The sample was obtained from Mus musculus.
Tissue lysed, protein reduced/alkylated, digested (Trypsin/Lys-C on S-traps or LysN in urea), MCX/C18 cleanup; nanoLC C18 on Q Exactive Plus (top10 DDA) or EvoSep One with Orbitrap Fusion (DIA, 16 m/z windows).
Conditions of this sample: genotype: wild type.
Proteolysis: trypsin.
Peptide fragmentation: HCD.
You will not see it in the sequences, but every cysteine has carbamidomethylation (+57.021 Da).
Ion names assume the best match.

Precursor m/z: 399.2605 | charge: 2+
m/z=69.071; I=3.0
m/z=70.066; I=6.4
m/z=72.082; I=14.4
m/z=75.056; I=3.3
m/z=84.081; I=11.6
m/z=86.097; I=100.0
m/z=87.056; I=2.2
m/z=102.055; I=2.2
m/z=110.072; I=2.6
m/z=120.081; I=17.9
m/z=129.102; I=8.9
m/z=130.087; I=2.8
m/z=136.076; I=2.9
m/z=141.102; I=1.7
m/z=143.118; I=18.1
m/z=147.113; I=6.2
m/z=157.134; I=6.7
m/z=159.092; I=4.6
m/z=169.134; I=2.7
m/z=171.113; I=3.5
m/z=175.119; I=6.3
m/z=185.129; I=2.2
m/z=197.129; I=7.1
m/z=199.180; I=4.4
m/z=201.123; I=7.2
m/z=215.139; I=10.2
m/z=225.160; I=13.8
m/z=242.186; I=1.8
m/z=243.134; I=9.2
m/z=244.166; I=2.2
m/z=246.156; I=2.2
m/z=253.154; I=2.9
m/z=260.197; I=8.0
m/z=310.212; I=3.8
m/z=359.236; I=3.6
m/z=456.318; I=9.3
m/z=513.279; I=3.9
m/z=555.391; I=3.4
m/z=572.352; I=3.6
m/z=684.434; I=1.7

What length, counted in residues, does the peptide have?
A total of 7 residues.

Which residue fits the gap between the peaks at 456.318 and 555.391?
Gap: 99.073 | Match: valine (V) | Residue mass: 99.068

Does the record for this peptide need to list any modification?
No reportable modification.

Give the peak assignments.
147.113 is y(1) +K; 260.197 is y(2) +L; 456.318 is y(4) +PV; 555.391 is y(5) +V; 684.434 is y(6) +E; 243.134 is b(2) +IE; 129.102 is y(1)-H2O; 130.087 is y(1)-NH3; 242.186 is y(2)-H2O; 215.139 is a(2); 169.134 is internal-VP-CO; 197.129 is internal-VP; 310.212 is internal-PVL; 70.066 is imm. P; 72.082 is imm. V; 84.081 is imm. K-NH3; 86.097 is imm. L/I; 102.055 is imm. E

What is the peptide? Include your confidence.
IEVPVLK
Probability: 99%

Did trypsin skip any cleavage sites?
Missed sites: 0.